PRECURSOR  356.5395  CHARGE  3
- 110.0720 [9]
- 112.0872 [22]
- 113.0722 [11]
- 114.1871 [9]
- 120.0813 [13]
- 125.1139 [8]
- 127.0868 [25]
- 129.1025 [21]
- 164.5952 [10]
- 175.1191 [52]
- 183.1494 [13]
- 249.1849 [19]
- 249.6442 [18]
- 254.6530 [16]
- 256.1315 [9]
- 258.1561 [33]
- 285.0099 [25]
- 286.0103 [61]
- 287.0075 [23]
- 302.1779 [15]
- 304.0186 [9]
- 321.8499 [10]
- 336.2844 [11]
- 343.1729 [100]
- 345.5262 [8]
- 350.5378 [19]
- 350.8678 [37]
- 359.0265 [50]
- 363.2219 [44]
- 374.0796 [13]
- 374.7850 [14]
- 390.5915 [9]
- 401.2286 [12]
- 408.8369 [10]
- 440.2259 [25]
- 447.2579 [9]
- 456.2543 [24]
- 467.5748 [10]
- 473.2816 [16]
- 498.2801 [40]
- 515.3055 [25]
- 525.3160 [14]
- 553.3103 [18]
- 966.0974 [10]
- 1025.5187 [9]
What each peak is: 175.1191: y1 +R, 515.3055: y4 +PSR, 258.1561: y4 2+, 363.2219: y6 2+ +PL, 456.2543: y7 2+ +E(+57.02), 343.1729: b2 +RE(+57.02), 440.2259: b3 +P, 553.3103: b4 +L, 401.2286: y3-NH3, 498.2801: y4-NH3, 249.6442: y4-NH3 2+, 525.3160: a4, 350.5378: parent-H2O 3+, 350.8678: parent-NH3 3+, 112.0872: immonium R-NH3
Candidate: RE(+57.02)PLPSRR (prob. 80%); (+57.02)-REPLPSRR (prob. 10%)
The fragments leave the site open.
Precursor neutral mass: 1066.597 Da

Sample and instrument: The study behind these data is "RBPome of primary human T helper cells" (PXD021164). Sample from Homo sapiens. Sample conditions: material: CD4+ T helper cells (TH0 culture); treatment: UV crosslinking; extract: oligo-dT RNA interactome capture eluate, RNase treated. Proteins were subjected to digestion with trypsin. The instrument in this experiment was Q Exactive HF; ions were fragmented by HCD.